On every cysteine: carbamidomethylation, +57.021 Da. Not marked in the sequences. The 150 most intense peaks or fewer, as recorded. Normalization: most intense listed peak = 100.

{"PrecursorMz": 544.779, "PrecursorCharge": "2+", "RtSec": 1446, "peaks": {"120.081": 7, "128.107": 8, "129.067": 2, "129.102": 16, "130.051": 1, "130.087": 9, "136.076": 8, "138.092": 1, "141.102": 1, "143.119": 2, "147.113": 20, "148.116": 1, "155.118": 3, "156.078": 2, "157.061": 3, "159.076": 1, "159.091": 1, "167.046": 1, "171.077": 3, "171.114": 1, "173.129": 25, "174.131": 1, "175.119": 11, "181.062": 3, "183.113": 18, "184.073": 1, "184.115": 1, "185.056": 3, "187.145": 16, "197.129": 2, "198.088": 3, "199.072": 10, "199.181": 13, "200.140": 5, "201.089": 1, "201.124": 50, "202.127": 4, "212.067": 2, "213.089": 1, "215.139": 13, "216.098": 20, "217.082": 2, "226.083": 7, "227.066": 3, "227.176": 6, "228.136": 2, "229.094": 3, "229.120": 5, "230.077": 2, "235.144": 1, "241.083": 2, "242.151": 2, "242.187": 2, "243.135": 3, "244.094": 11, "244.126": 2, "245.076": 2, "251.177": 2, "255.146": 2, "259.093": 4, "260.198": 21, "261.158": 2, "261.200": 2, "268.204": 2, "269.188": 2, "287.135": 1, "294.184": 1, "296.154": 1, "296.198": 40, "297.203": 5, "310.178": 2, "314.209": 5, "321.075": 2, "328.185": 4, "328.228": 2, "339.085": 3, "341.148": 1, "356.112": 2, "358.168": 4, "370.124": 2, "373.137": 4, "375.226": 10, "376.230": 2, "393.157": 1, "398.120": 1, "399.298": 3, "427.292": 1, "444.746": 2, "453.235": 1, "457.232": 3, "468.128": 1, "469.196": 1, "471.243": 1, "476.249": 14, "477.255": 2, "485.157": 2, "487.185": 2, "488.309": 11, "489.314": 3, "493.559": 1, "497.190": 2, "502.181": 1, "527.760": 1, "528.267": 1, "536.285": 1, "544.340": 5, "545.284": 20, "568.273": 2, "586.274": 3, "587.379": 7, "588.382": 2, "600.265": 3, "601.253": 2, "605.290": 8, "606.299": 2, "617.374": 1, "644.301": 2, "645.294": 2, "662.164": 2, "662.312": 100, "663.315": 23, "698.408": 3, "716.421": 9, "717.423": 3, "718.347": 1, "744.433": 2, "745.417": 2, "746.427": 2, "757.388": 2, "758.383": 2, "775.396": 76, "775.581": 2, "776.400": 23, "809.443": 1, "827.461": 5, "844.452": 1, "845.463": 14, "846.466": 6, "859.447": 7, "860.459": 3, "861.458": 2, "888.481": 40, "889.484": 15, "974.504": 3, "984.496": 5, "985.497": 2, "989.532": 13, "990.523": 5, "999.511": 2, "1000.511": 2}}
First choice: NEEEVIDIK
Est. probability: 99%
Modified residues: none
Chemical formula: C46H77N11O19
Matched intensity: 21%
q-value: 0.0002
Precursor neutral mass: 1087.543 Da
Peak identities: y1-H2O at 129.102, y1-NH3 at 130.087, y1 at 147.113, y1 13C at 148.116, a2 at 216.098, b2-H2O at 226.083, b2-NH3 at 227.066, y2-H2O at 242.187, b2 at 244.094, y2 at 260.198, y2 13C at 261.200, internal VID at 328.185, b3-NH3 at 356.112, b3 at 373.137, y3 at 375.226, y3 13C at 376.230, internal EVID at 457.232, b4-NH3 at 485.157, y4 at 488.309, y4 13C at 489.314, b4 at 502.181, y5 at 587.379, y5 13C at 588.382, b5 at 601.253, y6-H2O at 698.408, y6 at 716.421, y6 13C at 717.423, y7-H2O at 827.461, y7 at 845.463, y7 13C at 846.466, y8 at 974.504
Another precursor seems to contribute: VTILGETAER (2+), giving y1 at 175.119, b2 at 201.124, b3 at 314.209, b4 at 427.292, y4 at 476.249, y5 at 605.290, y6 at 662.312, y7 at 775.396, y8 at 888.481, y9 at 989.532

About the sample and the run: The sample: organism: Plasmodium falciparum; strain: NF54; extract: streptavidin pull-down of biotinylated proteins; method: nanoLC-MS/MS Orbitrap Exploris 480 DDA positive mode. The proteins underwent trypsin digestion. Fragmentation used: HCD.